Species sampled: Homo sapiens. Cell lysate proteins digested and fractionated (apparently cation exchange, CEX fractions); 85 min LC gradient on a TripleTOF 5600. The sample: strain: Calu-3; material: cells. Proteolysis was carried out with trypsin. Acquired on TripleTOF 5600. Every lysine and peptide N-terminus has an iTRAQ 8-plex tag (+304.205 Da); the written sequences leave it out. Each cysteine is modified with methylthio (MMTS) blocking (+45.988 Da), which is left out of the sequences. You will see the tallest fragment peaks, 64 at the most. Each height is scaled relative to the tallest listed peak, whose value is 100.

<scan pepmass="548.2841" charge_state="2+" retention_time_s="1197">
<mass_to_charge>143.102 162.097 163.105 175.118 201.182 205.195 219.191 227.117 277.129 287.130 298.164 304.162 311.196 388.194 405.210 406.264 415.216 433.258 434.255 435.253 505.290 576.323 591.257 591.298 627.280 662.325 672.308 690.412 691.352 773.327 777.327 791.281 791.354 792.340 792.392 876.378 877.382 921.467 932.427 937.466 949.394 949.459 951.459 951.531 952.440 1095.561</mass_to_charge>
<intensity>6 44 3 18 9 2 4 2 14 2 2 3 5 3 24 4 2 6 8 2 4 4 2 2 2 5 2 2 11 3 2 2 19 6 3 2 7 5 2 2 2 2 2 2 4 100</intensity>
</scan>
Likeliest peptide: EAADTER (near certain)
Modified residues: only the fixed ones
Share of listed intensity explained: 23%
From protein: Cytoskeleton-associated protein 4 (CKAP4, Q07065)
Residues: 340-346
Order not shown by the fragments: none
Peak assignments: [(175.118, "y1"), (287.130, "y2-NH3"), (304.162, "y2"), (405.210, "y3"), (406.264, "a1"), (434.255, "b1"), (505.290, "b2"), (576.323, "b3"), (691.352, "b4"), (792.392, "b5")]